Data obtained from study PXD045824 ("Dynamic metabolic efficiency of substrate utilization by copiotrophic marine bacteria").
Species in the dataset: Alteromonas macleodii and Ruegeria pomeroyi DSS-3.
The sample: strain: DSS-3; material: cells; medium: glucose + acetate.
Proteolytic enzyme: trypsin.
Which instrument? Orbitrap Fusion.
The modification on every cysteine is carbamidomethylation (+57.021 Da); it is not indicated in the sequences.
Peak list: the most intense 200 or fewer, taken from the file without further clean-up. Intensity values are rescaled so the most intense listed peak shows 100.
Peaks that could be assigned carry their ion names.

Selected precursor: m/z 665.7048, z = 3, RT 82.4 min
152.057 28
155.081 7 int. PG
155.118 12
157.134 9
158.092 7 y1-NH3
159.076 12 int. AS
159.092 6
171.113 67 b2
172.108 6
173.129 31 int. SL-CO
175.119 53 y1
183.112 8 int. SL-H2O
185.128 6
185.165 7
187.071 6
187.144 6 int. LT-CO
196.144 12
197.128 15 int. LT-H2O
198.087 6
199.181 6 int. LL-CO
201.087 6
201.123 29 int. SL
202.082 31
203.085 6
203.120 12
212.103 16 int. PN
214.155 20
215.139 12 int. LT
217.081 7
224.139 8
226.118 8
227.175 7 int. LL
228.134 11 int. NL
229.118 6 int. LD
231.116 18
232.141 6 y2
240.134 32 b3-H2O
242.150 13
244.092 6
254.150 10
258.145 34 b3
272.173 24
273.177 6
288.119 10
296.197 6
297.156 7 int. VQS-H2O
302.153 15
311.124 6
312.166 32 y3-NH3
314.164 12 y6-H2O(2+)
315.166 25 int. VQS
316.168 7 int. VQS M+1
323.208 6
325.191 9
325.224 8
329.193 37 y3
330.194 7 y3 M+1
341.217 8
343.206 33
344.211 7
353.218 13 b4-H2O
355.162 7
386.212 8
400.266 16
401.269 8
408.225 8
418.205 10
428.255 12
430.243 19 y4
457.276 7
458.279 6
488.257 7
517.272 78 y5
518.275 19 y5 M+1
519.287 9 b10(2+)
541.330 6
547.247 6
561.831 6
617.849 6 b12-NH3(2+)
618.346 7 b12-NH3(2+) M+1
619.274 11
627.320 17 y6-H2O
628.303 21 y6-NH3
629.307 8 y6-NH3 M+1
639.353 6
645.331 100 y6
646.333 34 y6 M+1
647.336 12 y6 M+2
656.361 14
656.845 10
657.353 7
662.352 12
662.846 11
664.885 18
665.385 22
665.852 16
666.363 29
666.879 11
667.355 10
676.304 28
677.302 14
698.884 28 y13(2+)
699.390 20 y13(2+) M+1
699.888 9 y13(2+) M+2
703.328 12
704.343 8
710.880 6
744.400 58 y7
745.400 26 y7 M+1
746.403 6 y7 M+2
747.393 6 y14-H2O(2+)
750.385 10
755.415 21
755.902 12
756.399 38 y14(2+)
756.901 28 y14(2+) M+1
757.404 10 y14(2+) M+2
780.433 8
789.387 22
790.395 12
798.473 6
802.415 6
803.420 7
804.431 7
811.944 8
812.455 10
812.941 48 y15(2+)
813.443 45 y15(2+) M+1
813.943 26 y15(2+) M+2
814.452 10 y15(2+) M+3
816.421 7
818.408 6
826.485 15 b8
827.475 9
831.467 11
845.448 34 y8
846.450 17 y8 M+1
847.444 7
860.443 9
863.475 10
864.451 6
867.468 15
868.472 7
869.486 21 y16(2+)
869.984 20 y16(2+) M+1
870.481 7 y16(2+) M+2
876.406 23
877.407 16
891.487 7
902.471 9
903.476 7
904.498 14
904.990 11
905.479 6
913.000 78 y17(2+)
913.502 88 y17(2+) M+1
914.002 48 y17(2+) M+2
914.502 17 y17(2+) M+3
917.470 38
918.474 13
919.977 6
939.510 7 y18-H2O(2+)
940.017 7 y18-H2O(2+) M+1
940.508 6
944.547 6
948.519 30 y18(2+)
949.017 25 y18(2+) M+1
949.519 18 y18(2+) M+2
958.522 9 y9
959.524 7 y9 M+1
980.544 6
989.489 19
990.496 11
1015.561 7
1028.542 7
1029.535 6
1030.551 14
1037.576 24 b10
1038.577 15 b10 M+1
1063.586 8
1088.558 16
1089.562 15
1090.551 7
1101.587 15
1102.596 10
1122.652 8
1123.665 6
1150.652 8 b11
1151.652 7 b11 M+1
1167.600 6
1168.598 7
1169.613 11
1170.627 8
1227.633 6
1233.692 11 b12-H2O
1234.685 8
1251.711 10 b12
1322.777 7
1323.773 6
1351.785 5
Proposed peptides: {"VASLLDRAPNLTVQSTPGR": "high, 99%"}
Mods: none; Molecular formula: C85H147N27O28; Calculated monoisotopic mass: 1994.0909 Da; Intensity explained: 56%; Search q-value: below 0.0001; Species: Ruegeria pomeroyi; Order taken from the database: R7-A8, P9-N10